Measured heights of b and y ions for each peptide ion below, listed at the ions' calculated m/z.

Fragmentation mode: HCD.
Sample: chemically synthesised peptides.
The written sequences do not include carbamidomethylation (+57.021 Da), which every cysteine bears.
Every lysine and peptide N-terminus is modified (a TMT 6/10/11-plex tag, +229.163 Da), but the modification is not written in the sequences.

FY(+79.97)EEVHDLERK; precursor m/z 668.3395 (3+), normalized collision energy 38
266.692	22	y(2)^2
331.213	5	y(3)^2
376.276	78	y(1)
387.755	100	y(4)^2
445.269	11	y(5)^2
513.798	20	y(6)^2
532.377	3	y(2)
557.744	10	b(6)^2
563.333	30	y(7)^2
615.258	21	b(7)^2
620.268	6	b(2)
627.854	11	y(8)^2
671.800	2	b(8)^2
692.375	4	y(9)^2
736.321	5	b(9)^2
749.311	13	b(3)
774.503	7	y(4)
813.890	9	y(10)^2
814.371	9	b(10)^2
878.353	32	b(4)
889.530	7	y(5)
977.422	21	b(5)
1026.589	5	y(6)
1114.481	3	b(6)
1229.508	14	b(7)
1471.634	5	b(9)

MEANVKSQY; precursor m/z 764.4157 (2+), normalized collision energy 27
361.211	19	b(1)
490.253	36	b(2)
561.290	12	b(3)
566.333	60	b(6)^2
609.849	31	b(7)^2
673.879	100	b(8)^2
675.333	20	b(4)
754.430	38	y(4)
774.402	28	b(5)
853.498	8	y(5)
967.541	24	y(6)
1038.578	44	y(7)
1167.621	40	y(8)

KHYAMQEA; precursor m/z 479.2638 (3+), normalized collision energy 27
219.098	5	y(2)
347.156	2	y(3)
362.747	11	b(2)^2
444.279	14	b(3)^2
478.197	1	y(4)
479.797	82	b(4)^2
545.318	100	b(5)^2
609.347	97	b(6)^2
673.868	26	b(7)^2

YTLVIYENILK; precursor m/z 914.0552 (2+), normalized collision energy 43
376.276	79	y(1)
393.234	50	b(1)
489.360	41	y(2)
494.281	88	b(2)
602.444	12	y(3)
607.365	100	b(3)
706.434	96	b(4)
716.487	14	y(4)
819.518	43	b(5)
845.529	8	y(5)
982.581	10	b(6)
1008.593	9	y(6)
1111.624	6	b(7)
1121.677	7	y(7)
1225.667	6	b(8)

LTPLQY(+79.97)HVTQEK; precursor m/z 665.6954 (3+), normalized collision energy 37
343.254	20	b(1)
376.276	41	y(1)
444.302	41	b(2)
485.780	7	y(6)^2
505.318	27	y(2)
581.797	41	b(7)^2
607.294	9	y(7)^2
631.331	10	b(8)^2
633.377	35	y(3)
654.439	32	b(4)
681.855	3	b(9)^2
734.425	100	y(4)
745.884	3	b(10)^2
776.392	11	y(10)^2
782.497	40	b(5)
810.405	3	b(11)^2
826.916	3	y(11)^2
833.493	31	y(5)
970.552	8	y(6)
1025.527	30	b(6)
1162.586	3	b(7)

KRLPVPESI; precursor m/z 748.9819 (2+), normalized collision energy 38
132.102	4	y(1)
219.134	9	y(2)
445.229	59	y(4)
477.337	11	b(4)^2
526.871	95	b(5)^2
575.397	8	b(6)^2
587.428	8	b(1)
639.919	100	b(7)^2
683.435	46	b(8)^2
743.529	9	b(2)
1052.734	28	b(5)

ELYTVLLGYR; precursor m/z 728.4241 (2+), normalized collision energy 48
175.119	68	y(1)
338.182	9	y(2)
359.213	100	b(1)
395.204	13	y(3)
472.297	65	b(2)
508.288	13	y(4)
621.372	10	y(5)
635.360	64	b(3)
720.440	7	y(6)
736.408	81	b(4)
821.488	8	y(7)
835.476	31	b(5)
948.560	9	b(6)
984.551	9	y(8)
1097.635	11	y(9)

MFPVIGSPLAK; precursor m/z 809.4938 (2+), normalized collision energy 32
361.211	77	b(1)
376.276	30	y(1)
447.313	16	y(2)
508.279	100	b(2)
555.858	5	y(9)^2
560.397	2	y(3)
605.332	5	b(3)
629.392	8	y(10)^2
657.450	43	y(4)
704.400	24	b(4)
744.482	11	y(5)
801.503	42	y(6)
817.484	20	b(5)
874.506	7	b(6)
914.587	15	y(7)
961.538	10	b(7)
1013.656	4	y(8)
1110.708	40	y(9)
1171.675	2	b(9)
1242.712	3	b(10)
1257.777	10	y(10)

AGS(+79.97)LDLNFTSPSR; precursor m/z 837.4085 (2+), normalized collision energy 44
175.119	100	y(1)
262.151	11	y(2)
301.207	84	b(1)
358.229	52	b(2)
359.204	55	y(3)
446.236	32	y(4)
547.283	16	y(5)
694.352	11	y(6)
753.338	11	b(5)
808.395	9	y(7)
921.479	38	y(8)
1036.506	8	y(9)
1149.590	5	y(10)

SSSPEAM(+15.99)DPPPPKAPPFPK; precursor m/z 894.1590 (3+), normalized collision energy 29
317.202	3	b(1)
376.276	2	y(1)
404.234	4	b(2)
407.755	6	y(5)^2
473.328	23	y(2)
491.266	13	b(3)
620.397	3	y(3)
621.902	1	y(7)^2
670.429	5	y(8)^2
717.362	8	b(5)
717.450	4	y(4)
718.955	41	y(9)^2
767.482	25	y(10)^2
788.399	7	b(6)
814.502	40	y(5)
816.008	100	y(11)^2
885.540	9	y(6)
898.469	3	b(13)^2
933.987	8	b(14)^2
935.434	3	b(7)
982.558	1	y(14)^2
1050.461	53	b(8)
1104.574	1	b(17)^2
1147.514	2	b(9)
1242.797	1	y(7)
1339.850	8	y(8)
1436.903	13	y(9)
1533.956	2	y(10)
1631.009	2	y(11)

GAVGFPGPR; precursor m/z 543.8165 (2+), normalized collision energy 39
175.119	28	y(1)
272.172	14	y(2)
287.192	23	b(1)
329.193	5	y(3)
358.229	42	b(2)
426.246	38	y(4)
457.297	28	b(3)
514.319	100	b(4)
573.314	4	y(5)
630.336	15	y(6)
661.387	75	b(5)
729.404	9	y(7)
758.440	3	b(6)
800.441	6	y(8)
815.461	19	b(7)